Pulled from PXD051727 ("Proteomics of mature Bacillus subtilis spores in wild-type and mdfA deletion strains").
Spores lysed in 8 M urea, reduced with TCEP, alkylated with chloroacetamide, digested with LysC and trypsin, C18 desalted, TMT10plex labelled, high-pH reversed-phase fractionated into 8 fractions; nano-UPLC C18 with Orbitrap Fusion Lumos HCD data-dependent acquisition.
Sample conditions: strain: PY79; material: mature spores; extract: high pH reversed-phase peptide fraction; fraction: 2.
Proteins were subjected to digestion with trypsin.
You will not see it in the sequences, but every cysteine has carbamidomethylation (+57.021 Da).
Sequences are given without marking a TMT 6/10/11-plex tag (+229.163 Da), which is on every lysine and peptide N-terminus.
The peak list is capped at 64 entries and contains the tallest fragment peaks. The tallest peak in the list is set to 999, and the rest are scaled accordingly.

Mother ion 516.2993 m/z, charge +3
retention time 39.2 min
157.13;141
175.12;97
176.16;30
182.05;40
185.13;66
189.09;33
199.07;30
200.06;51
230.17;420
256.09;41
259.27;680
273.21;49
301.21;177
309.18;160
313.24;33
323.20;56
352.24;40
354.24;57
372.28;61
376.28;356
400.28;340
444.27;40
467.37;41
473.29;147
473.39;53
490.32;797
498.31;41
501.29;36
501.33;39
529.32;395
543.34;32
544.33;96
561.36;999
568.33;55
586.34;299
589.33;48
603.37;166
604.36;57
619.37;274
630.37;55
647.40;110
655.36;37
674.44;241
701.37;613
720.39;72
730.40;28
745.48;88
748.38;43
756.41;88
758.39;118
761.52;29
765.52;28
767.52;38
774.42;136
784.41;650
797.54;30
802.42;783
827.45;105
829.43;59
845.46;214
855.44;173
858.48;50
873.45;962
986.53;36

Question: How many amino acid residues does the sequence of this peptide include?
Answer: Number of residues: 11.

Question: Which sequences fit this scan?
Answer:
1. AVEGN(deam)TALANK 0.99

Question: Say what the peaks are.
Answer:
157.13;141 internal AL-CO
175.12;97 ?
176.16;30 ?
182.05;40 ?
185.13;66 internal AL
189.09;33 ?
199.07;30 ?
200.06;51 ?
230.17;420 cleaved tag
256.09;41 ?
259.27;680 ?
273.21;49 a1
301.21;177 b1
309.18;160 ?
313.24;33 ?
323.20;56 ?
352.24;40 ?
354.24;57 ?
372.28;61 a2
376.28;356 y1
400.28;340 b2
444.27;40 ?
467.37;41 ?
473.29;147 y2-NH3
473.39;53 ?
490.32;797 y2
498.31;41 ?
501.29;36 ?
501.33;39 a3
529.32;395 b3
543.34;32 ?
544.33;96 y3-NH3
561.36;999 y3
568.33;55 b4-H2O
586.34;299 b4
589.33;48 ?
603.37;166 ?
604.36;57 ?
619.37;274 ?
630.37;55 ?
647.40;110 ?
655.36;37 ?
674.44;241 y4
701.37;613 b5
720.39;72 ?
730.40;28 ?
745.48;88 y5
748.38;43 ?
756.41;88 ?
758.39;118 ?
761.52;29 ?
765.52;28 ?
767.52;38 ?
774.42;136 a6
784.41;650 b6-H2O
797.54;30 ?
802.42;783 b6
827.45;105 ?
829.43;59 ?
845.46;214 a7
855.44;173 b7-H2O
858.48;50 ?
873.45;962 b7
986.53;36 b8

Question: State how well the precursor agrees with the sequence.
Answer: Calc. m/z 516.2995, error -0.5 ppm.

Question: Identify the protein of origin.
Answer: Superoxide dismutase [Mn] (sodA, P54375), residues 42 to 52.